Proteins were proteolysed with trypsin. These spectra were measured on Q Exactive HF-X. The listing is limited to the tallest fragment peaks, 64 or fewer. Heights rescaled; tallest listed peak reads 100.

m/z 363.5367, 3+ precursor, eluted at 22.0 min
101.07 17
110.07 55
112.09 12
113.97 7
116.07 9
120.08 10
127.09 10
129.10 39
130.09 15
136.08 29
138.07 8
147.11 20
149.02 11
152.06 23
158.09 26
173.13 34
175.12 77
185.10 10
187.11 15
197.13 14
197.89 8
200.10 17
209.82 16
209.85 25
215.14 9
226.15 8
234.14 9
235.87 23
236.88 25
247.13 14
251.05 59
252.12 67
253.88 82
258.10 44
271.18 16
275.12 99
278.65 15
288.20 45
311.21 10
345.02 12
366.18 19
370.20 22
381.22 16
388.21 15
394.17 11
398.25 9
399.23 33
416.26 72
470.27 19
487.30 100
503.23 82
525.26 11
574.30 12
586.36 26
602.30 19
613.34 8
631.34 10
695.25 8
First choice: HHIDVAQIR (0.99)
Chemical formula: C47H77N17O13
Calculated monoisotopic mass: 1087.5887 Da
Share of listed intensity explained: 57%
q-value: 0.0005
Labelled peaks:
101.07: Imm-Q
110.07: Imm-H
112.09: Imm-R-NH3
138.07: b(2) 2+
158.09: y(1)-NH3
175.12: y(1)
200.10: AQ internal
247.13: a(2)
252.12: b(4) 2+
271.18: y(2)-NH3
275.12: b(2)
288.20: y(2)
366.18: HID internal
370.20: b(3)-H2O
388.21: b(3)
399.23: y(3)-NH3
416.26: y(3)
470.27: y(4)-NH3
487.30: y(4)
503.23: b(4)
574.30: a(5)
586.36: y(5)
602.30: b(5)